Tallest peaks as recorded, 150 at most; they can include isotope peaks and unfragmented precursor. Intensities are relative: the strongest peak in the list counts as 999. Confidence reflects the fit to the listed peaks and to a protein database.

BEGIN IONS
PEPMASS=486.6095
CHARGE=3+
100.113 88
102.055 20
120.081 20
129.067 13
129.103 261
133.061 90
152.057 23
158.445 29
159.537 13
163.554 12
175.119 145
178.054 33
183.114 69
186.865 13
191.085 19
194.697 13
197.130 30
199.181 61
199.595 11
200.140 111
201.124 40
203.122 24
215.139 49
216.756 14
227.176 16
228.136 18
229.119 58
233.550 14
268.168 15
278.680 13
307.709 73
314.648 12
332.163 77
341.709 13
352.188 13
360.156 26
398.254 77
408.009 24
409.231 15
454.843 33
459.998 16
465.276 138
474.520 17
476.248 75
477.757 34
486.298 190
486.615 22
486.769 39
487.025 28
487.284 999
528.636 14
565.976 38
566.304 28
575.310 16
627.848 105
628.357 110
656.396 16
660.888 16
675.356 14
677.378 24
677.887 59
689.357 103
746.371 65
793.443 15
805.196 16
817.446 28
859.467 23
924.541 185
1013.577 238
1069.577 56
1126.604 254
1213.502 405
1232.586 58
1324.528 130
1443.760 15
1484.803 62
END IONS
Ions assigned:
* 175.119 = y1
* 476.248 = y4
* 575.310 = y5
* 689.357 = y6
* 817.446 = y7
* 409.231 = y7++
* 1013.577 = y9
* 332.163 = b3
* 268.168 = b3-CH4SO
* 191.085 = a2
* 465.276 = precursor-CH4SO+++
* 102.055 = Imm-E
Match: M(ox)ALIPVKNVATER 99%
Modifications: oxidation on M1
Molecular formula: C63H112N18O19S
Bond coverage: 7 of 12
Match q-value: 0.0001
Source protein: Lipoyl synthase (lipA, P60718)
Location: 19-31
Measured neutral mass: 1456.807 Da
Order taken from the database: M1-L3, P5-V6, A10-E12

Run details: Sample species: Escherichia coli. The study asks which proteins localize E. coli mRNAs to the cell poles. Polar transcripts tagged with MS2 binding sites, or an untagged binding-site control, were expressed in a minicell-producing strain. Proteins bound to MS2-GFP were pulled down from purified minicells with anti-GFP and identified by LC-MS/MS. Sample conditions: strain: chi1488 (minicell-producing); material: minicells (cell poles); extract: anti-GFP pull-down of MS2-GFP-bound RNA, on-bead tryptic digest. Digestion of the proteins employed trypsin. Mass spectrometer: Q Exactive Plus. Multiply charged fragments may be listed at their singly charged m/z, since the data were charge-deconvoluted.